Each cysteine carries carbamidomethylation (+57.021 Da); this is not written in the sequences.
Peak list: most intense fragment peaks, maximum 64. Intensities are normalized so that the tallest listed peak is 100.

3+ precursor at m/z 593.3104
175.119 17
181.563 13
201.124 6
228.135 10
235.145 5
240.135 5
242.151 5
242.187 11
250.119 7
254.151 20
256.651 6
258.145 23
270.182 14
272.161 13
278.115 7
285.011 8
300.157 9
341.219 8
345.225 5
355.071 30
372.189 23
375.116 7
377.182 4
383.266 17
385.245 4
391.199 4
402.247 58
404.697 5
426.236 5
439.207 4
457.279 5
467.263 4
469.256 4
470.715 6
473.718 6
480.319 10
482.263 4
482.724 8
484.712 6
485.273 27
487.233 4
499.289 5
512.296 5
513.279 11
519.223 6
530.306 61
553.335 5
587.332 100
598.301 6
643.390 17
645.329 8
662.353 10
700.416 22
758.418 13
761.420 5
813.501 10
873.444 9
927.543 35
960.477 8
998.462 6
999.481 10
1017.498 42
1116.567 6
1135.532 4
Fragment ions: {"y_1+": 175.119, "b_3-H2O+": 254.151, "b_3+": 272.161, "int. LLN": 341.219, "y_2+": 345.225, "int. GSDD": 375.116, "int. NYV": 377.182, "b_4+": 385.245, "int. LNY": 391.199, "y_3+": 402.247, "b_5-NH3+": 482.263, "b_5+": 499.289, "y_4-H2O+": 512.296, "y_4-NH3+": 513.279, "y_4+": 530.306, "y_5+": 643.390, "b_6-NH3+": 645.329, "b_6+": 662.353, "y_6+": 758.418, "b_7+": 761.420, "y_7+": 873.444, "y_8+": 960.477, "y_9-H2O+": 999.481, "y_9+": 1017.498, "y_10+": 1116.567, "b_11+": 1135.532}
Assignment: ASLLNYVGSDDLQGK(+42.01)R
Confidence in the match: very strong
Mods: acetylation on K15; Molecular formula: C76H124N22O27; Monoisotopic mass: 1776.9006 Da; Mass error: +4.9 ppm; Share of listed intensity explained: 43%; Source protein: Hydroxymethylglutaryl-CoA synthase (ERG13, P54839); Location: 382-397; Organism: Saccharomyces cerevisiae; Termini: one end was not made by the enzyme; Order taken from the database: A1-L3

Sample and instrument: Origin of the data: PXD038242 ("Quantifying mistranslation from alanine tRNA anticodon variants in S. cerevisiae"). Organism(s): Saccharomyces cerevisiae. Sample conditions: material: cells; medium: medium lacking leucine and uracil. Proteins were subjected to digestion with trypsin. Instrument: Orbitrap Eclipse; fragmentation: HCD.